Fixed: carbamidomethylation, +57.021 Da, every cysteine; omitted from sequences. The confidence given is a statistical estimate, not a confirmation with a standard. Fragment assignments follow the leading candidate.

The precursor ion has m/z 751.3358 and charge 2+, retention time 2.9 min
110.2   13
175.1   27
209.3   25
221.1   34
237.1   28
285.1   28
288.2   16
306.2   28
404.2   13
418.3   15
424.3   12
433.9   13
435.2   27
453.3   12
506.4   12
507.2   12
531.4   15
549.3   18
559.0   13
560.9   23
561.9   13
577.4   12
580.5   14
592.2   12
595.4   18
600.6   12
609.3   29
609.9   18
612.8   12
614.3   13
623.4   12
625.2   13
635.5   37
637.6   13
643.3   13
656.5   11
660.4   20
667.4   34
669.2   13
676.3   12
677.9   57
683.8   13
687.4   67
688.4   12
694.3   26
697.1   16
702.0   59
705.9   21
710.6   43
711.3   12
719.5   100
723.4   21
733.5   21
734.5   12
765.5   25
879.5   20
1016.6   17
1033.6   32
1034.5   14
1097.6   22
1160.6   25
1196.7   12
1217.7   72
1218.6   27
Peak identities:
- imm(H), 110.2
- y1, 175.1
- b2, 285.1
- y3-NH3, 418.3
- y3, 435.2
- y4, 506.4
- a6, 595.4
- y12^2, 609.3
- b6, 623.4
- y6-H2O, 676.3
- y13^2, 677.9
- y6, 694.3
- y7, 765.5
- y8, 879.5
- y9, 1016.6
- y11, 1160.6
- y12, 1217.7
- y12 M+1, 1218.6
Rank 1: M[+15.9949]HGGSHNASTAPYR (99%)
Mods: oxidation on M1
Precursor error: +2.8 ppm
Intensity explained: 32%
Bonds covered: 10 of 13
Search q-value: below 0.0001
Order not shown by the fragments: G4-S5, S9-T10, P12-Y13

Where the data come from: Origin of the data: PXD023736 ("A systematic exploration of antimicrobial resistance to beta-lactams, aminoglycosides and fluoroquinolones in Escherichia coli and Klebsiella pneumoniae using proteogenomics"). Taxonomy: Escherichia coli. Conditions of this sample: material: cell pellet; medium: Mueller-Hinton II broth; time: overnight culture. Digested with trypsin. Acquisition details: instrument Orbitrap Fusion Lumos, fragmentation HCD. Fragment masses are of low resolution, good to about 0.5 m/z.